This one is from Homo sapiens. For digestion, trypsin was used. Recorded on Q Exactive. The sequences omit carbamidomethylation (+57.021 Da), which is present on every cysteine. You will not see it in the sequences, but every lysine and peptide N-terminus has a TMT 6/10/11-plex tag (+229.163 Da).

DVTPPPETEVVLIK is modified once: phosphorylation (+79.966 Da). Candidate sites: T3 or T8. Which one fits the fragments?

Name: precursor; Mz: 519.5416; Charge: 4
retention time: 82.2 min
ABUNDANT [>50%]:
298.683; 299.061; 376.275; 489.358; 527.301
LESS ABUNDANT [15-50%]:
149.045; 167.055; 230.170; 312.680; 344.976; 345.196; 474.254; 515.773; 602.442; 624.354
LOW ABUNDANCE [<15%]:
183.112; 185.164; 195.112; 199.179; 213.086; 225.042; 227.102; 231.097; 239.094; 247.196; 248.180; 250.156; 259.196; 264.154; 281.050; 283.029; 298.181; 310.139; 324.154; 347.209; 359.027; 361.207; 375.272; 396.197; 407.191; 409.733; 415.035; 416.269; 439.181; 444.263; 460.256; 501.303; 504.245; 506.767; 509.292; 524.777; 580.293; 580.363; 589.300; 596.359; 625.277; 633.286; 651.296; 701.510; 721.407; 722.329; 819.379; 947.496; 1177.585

The site is T3, and the peptide is written DVT[Phospho]PPPETEVVLIK. Placement on T3 fits y8++ at 580.363, b3 at 625.277 and b4 at 722.329; placement on T8 does not.

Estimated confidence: almost certain
Interpreted peaks: 376.275 = y1, 489.358 = y2, 602.442 = y3, 701.510 = y4, 580.363 = y8++, 345.196 = b1, 444.263 = b2, 625.277 = b3, 722.329 = b4, 819.379 = b5, 527.301 = b3-H3PO4, 624.354 = b4-H3PO4, 721.407 = b5-H3PO4, 947.496 = b7-H3PO4, 1177.585 = b9-H3PO4, 416.269 = a2, 324.154 = int PPE, 651.296 = int PPPETE, 230.170 = cleaved tag